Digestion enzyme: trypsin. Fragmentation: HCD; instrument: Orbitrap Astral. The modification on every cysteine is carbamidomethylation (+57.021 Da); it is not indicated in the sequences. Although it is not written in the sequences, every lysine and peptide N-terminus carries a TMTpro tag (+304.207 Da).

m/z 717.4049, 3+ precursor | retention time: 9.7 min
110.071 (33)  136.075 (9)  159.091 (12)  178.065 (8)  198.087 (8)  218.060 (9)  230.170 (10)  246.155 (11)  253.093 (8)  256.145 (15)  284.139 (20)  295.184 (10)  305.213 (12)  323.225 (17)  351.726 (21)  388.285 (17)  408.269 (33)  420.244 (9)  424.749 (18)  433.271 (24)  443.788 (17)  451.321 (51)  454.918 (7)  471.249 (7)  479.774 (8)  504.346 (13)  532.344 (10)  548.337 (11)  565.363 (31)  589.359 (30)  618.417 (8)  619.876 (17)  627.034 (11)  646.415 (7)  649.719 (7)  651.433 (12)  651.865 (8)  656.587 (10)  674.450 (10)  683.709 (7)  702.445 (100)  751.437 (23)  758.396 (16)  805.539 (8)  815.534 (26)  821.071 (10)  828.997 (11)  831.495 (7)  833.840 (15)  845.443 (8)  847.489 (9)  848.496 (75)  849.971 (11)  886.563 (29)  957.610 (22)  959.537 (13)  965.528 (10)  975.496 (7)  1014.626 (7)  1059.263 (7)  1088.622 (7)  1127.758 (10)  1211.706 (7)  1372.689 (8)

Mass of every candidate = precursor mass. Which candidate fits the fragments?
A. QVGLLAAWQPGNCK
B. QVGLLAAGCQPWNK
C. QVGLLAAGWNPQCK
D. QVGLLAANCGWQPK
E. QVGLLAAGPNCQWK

Result: B, QVGLLAAGCQPWNK.

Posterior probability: 99%
Fragment ions:
| m/z | ion |
|---|---|
| 451.321 | y1 |
| 565.363 | y2 |
| 751.437 | y3 |
| 848.496 | y4 |
| 424.749 | y4²⁺ |
| 433.271 | b1 |
| 532.344 | b2 |
| 589.359 | b3 |
| 702.445 | b4 |
| 815.534 | b5 |
| 886.563 | b6 |
| 957.610 | b7 |
| 1014.626 | b8 |
| 548.337 | y2-NH3 |
| 959.537 | y5-NH3 |
| 504.346 | a2 |
| 674.450 | a4 |
| 218.060 | int(GC) |
| 256.145 | int(PW-CO) |
| 284.139 | int(PW) |
| 159.091 | imm. W |
| 305.213 | whole tag |